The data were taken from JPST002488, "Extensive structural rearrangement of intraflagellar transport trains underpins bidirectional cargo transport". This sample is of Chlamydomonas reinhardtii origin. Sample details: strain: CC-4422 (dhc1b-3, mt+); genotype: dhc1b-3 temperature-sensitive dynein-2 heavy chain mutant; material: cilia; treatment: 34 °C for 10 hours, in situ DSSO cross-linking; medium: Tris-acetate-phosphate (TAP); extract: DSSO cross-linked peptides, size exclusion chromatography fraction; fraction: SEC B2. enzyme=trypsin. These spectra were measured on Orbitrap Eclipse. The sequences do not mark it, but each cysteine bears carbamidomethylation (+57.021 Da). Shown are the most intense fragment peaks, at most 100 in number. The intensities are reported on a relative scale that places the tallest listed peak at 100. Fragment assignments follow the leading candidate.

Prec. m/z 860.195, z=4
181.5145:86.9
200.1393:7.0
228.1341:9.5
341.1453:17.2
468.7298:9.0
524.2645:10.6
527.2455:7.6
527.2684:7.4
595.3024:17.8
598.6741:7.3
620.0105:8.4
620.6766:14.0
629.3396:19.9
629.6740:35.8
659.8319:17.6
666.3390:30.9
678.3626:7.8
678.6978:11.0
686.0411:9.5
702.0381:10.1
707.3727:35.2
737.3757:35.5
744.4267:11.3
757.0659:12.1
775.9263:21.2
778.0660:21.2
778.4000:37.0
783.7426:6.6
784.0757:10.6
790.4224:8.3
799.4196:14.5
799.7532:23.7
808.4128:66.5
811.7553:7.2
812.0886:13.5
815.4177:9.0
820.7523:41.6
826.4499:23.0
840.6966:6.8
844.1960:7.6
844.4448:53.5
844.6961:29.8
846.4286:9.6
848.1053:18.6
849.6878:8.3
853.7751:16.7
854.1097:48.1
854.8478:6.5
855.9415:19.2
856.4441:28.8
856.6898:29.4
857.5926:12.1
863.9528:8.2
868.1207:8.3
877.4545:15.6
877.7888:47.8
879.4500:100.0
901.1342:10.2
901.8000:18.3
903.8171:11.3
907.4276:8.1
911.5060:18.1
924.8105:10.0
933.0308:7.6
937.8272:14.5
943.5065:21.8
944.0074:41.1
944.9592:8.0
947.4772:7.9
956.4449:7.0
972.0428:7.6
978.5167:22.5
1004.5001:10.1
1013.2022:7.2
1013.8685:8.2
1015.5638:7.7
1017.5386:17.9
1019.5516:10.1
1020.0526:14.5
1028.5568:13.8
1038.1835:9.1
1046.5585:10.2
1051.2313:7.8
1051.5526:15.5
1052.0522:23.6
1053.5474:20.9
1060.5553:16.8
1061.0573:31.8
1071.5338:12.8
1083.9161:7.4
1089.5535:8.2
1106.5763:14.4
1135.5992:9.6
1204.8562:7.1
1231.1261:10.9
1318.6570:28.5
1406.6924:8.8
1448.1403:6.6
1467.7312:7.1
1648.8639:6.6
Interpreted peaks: 524.2645 y4, 595.3024 y5, 666.3390 y6, 737.3757 y7, 808.4128 y8, 879.4500 y9, 978.5167 y10, 1106.5763 y11, 1318.6570 y13, 659.8319 y13^2+, 775.9263 b14^2+, 826.4499 b15^2+, 943.5065 b17^2+, 629.3396 b17^3+, 678.3626 b18^3+, 1060.5553 b19^2+, 707.3727 b19^3+, 778.0660 b21^3+, 820.7523 b22^3+, 853.7751 b23^3+, 877.4545 b24^3+, 901.1342 b25^3+, 924.8105 b26^3+, 1089.5535 y11-17, 1051.5526 b19-18^2+, 1052.0522 b19-17^2+, 844.1960 parent-64^4+, 855.9415 parent-17^4+, 341.1453 int PDQ, 629.6740 b17^3+ isotope, 678.6978 b18^3+ isotope, 778.4000 b21^3+ isotope, 854.1097 b23^3+ isotope, 877.7888 b24^3+ isotope, 944.0074 b17^2+ isotope, 1061.0573 b19^2+ isotope
Proposed sequence: GLM[+15.9949]LQLVRPRPGTDTPHFSPDQVAAAAAFMAR [very likely]
Mods: oxidation on M3
Chemical formula: C151H241N45O43S2
Share of listed intensity explained: 53%
Bond coverage: 13 of 31
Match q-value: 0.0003
Source protein: Central apparatus associated protein C1a-32 (CHLRE_09g389282v5, Q45QX5)
Protein positions: 100-131
Species: Chlamydomonas reinhardtii
Neutral mass: 3436.751 Da
Order taken from the database: G1-D14, P16-H17, P20-D21, F29-R32